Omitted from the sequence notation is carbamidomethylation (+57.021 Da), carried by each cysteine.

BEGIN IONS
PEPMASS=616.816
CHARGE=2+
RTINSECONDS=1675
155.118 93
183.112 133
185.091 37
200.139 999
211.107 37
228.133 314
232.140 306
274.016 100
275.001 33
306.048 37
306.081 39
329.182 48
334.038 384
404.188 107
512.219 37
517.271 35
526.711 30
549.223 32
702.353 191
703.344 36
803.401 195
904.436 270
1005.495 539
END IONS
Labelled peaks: 200.139 is a2, 211.107 is b2-NH3, 228.133 is b2, 232.140 is y2, 329.182 is b3, 404.188 is y4, 517.271 is y5, 702.353 is y7, 803.401 is y8, 904.436 is y9, 1005.495 is y10
First choice: NITTTGQIGDGR, 0.99
Modifications: none
Formula: C49H85N17O20
Explained intensity: 75%
Cleavages seen: 7 of 11
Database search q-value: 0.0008
Neutral mass: 1231.617 Da

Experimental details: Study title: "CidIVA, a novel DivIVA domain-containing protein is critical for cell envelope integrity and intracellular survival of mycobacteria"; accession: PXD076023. FLAG immunoprecipitation from cell lysates; reduction with TCEP, alkylation with iodoacetamide, trypsin digestion 16 h at 37 °C, C18 cleanup; LC-MS/MS on Orbitrap, Proteome Discoverer results. Sample conditions: organism: Mycobacterium smegmatis; material: cell lysate immunoprecipitate; treatment: anti-FLAG pull-down; time: 12 h growth. Enzyme used for proteolysis: trypsin. Tandem mass spectra were obtained on orbitrap by means of HCD fragmentation.